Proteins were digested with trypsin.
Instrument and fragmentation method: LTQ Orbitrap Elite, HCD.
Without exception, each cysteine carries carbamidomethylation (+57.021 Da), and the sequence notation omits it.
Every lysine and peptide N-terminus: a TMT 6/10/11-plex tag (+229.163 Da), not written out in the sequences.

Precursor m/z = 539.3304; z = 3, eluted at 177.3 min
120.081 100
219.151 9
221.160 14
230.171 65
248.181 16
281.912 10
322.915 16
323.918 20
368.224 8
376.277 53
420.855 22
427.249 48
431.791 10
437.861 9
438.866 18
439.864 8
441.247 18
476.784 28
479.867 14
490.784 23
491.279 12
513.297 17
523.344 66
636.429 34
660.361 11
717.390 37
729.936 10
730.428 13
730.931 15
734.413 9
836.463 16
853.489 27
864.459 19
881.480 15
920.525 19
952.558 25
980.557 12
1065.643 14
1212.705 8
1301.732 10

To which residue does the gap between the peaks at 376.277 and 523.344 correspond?
The match is phenylalanine (F): gap 147.067, residue mass 147.068.

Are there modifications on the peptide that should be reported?
No, nothing to report.

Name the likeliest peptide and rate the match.
SRGFGFVLFK - 99%

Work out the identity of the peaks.
* 376.277 = y1
* 523.344 = y2
* 636.429 = y3
* 734.413 = b5
* 881.480 = b6
* 441.247 = b6++
* 980.557 = b7
* 490.784 = b7++
* 513.297 = b3-NH3
* 660.361 = b4-NH3
* 717.390 = b5-NH3
* 864.459 = b6-NH3
* 853.489 = a6
* 952.558 = a7
* 120.081 = F immonium
* 230.171 = intact tag

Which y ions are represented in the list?
y1, y2 and y3.